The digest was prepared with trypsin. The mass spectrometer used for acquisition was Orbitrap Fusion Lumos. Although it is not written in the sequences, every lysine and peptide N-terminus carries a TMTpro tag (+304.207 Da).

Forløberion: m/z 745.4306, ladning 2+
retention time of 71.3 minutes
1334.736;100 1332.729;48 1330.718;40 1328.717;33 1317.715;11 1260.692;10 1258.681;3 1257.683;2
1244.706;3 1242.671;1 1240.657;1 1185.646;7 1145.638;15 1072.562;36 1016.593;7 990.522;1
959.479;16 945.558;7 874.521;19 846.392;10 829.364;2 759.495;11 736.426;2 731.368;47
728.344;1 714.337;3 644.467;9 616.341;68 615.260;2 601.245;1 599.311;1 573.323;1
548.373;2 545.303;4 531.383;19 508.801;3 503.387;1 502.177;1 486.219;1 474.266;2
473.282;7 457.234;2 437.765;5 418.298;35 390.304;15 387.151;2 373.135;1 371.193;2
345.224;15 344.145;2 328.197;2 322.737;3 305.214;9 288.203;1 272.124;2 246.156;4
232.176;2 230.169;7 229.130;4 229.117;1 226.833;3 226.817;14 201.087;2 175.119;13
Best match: IIIDDAAEVAR
Match probability: 99%
Other contenders: none found
Elemental formula: C59[13C]7H113N15[15N]2O21
Calculated monoisotopic mass: 1488.8472 Da
Bonds covered: 10 of 10
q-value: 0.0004
Residues whose order the peaks leave open: none
Annotated peaks: 175.119: y(1), 246.156: y(2), 345.224: y(3), 474.266: y(4), 545.303: y(5), 616.341: y(6), 731.368: y(7), 846.392: y(8), 959.479: y(9), 1072.562: y(10), 418.298: b(1), 531.383: b(2), 644.467: b(3), 759.495: b(4), 874.521: b(5), 945.558: b(6), 1016.593: b(7), 1145.638: b(8), 1244.706: b(9), 229.130: y(2)-NH3, 328.197: y(3)-NH3, 599.311: y(6)-NH3, 714.337: y(7)-NH3, 829.364: y(8)-NH3, 390.304: a(1), 503.387: a(2), 736.426: precursor-H2O²⁺, 201.087: internal-AE, 229.117: internal-ID, 272.124: internal-AAE, 344.145: internal-IDD, 371.193: internal-AAEV, 373.135: internal-DDAA, 387.151: internal-DAAE, 305.214: cleaved tag